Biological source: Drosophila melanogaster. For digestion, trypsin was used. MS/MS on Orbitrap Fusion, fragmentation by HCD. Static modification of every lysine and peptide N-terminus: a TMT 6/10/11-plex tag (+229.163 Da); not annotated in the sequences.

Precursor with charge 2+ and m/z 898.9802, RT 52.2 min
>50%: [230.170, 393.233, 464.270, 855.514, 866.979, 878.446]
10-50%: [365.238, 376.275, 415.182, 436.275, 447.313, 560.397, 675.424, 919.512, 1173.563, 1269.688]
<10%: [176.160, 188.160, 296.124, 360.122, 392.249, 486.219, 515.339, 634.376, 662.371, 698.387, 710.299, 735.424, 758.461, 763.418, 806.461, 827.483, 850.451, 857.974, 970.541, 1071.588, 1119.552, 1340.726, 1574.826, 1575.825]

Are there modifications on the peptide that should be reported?
Yes, the following: oxidation on M8.

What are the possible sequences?
YAPTTDPM[Oxidation]DIAK (0.98)

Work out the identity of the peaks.
855.514,y6-CH4SO+
464.270,b2+
230.170,whole tag
878.446,b6+
393.233,b1+
866.979,parent-CH4SO++
560.397,y3+
376.275,y1+
365.238,a1+
447.313,y2+
436.275,a2+
1269.688,y10-CH4SO+
919.512,y6+
675.424,y4+
1173.563,b9-CH4SO+
415.182,int. PTTD
662.371,b4+
850.451,a6+
763.418,b5+
970.541,y7-CH4SO+
1340.726,y11-CH4SO+
1071.588,y8-CH4SO+
360.122,int. DPM[Oxidation]
758.461,y5-CH4SO+
735.424,a5+
634.376,a4+

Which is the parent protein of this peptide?
Glutathione peroxidase (CG12013, Q86NS7), residues 221 to 232; it is shared, with other genes numbering 1.

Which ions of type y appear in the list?
y1, y2, y3, y4 and y6.

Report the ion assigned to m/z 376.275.
m/z 376.275 is due to y1+, that is, the last residue (K), charge 1+.